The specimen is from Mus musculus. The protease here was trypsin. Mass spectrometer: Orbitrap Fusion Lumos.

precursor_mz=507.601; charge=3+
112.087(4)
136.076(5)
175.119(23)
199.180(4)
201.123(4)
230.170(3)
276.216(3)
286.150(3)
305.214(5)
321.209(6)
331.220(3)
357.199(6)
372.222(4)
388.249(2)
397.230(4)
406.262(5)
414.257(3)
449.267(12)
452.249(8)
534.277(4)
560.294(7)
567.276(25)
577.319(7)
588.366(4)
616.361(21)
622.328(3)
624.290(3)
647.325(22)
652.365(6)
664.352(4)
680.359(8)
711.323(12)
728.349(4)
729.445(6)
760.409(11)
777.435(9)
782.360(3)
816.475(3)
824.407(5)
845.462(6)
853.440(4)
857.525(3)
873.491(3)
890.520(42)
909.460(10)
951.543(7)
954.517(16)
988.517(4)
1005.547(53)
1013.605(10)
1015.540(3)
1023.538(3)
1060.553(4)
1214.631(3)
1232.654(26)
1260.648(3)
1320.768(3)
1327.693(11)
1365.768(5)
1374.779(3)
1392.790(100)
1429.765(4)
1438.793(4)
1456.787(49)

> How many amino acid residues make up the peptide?
9 residues in total.

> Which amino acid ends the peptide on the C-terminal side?
Arginine, written R.

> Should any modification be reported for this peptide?
Yes, it is modified: a TMTpro tag on the N-terminus, oxidation on M1 and oxidation on M7.

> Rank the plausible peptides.
(tmtpro)-M(ox)DILSYM(ox)RR
Match confidence: 0.99

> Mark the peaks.
imm(R-NH3) at 112.087, imm(Y) at 136.076, y1 at 175.119, tag ion at 305.214, y2 at 331.220, y3-CH4SO at 414.257, b1 at 452.249, b2 at 567.276, y4-CH4SO at 577.319, b3-CH4SO at 616.361, y4-NH3 at 624.290, a3 at 652.365, y5-CH4SO at 664.352, b3 at 680.359, y5-NH3 at 711.323, y5 at 728.349, b4-CH4SO at 729.445, y6-CH4SO at 777.435, b5-CH4SO at 816.475, y6-NH3 at 824.407, y7-CH4SO at 890.520, y7 at 954.517, y8-CH4SO at 1005.547

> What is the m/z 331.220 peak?
Identity of m/z 331.220: y2 - the last 2 residues (RR), charge 1+.

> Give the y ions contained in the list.
y1, y2, y5 and y7.

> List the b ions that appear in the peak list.
b1, b2 and b3.